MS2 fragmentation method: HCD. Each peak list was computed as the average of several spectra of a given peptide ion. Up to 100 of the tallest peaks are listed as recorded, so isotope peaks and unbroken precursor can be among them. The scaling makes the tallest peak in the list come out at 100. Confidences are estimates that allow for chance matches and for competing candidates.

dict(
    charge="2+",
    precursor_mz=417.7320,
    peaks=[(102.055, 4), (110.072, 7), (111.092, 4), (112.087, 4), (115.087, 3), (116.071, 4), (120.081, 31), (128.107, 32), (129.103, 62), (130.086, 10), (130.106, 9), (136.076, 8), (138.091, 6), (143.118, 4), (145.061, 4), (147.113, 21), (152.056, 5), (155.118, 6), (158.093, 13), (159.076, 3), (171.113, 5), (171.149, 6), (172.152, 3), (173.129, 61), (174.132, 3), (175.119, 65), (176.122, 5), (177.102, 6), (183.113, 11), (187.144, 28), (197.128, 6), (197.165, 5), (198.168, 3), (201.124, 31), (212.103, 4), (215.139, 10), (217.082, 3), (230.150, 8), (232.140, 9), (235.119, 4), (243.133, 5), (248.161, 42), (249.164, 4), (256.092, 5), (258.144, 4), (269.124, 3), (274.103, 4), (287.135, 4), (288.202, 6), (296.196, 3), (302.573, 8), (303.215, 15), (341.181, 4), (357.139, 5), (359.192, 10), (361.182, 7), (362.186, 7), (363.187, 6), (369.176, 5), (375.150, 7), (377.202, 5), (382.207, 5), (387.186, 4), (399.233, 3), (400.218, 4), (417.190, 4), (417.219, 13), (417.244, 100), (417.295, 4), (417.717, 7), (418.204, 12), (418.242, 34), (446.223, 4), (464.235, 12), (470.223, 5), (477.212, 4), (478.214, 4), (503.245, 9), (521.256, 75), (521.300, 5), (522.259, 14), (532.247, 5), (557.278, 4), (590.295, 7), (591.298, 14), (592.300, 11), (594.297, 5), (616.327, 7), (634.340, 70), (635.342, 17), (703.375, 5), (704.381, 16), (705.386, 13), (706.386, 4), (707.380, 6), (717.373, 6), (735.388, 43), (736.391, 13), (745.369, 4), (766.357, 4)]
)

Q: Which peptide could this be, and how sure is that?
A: VTIGSETK
Chance of being right: 0.99

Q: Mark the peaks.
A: 102.055 -> immonium E | 129.103 -> y1-H2O+ | 130.086 -> y1-NH3+ | 130.106 -> y1-H2O+ 13C | 143.118 -> int IG-CO | 145.061 -> int GS | 147.113 -> y1+ | 171.113 -> int IG | 173.129 -> a2+ | 174.132 -> a2+ 13C | 183.113 -> b2-H2O+ | 187.144 -> int TI-CO | 197.128 -> int TI-H2O | 201.124 -> b2+ | 215.139 -> int TI | 217.082 -> int SE | 230.150 -> y2-H2O+ | 248.161 -> y2+ | 249.164 -> y2+ 13C | 256.092 -> int GSE-H2O | 258.144 -> int IGS | 274.103 -> int GSE | 296.196 -> b3-H2O+ | 359.192 -> y3-H2O+ | 375.150 -> int GSET | 377.202 -> y3+ | 387.186 -> int IGSE | 446.223 -> y4-H2O+ | 464.235 -> y4+ | 503.245 -> y5-H2O+ | 521.256 -> y5+ | 522.259 -> y5+ 13C | 616.327 -> y6-H2O+ | 634.340 -> y6+ | 635.342 -> y6+ 13C | 717.373 -> y7-H2O+ | 735.388 -> y7+ | 736.391 -> y7+ 13C

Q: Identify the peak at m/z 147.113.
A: Peak at m/z 147.113, assigned y1+: the last residue (K), charge 1+.

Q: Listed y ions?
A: y1, y2, y3, y4, y5, y6 and y7.

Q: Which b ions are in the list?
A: b2.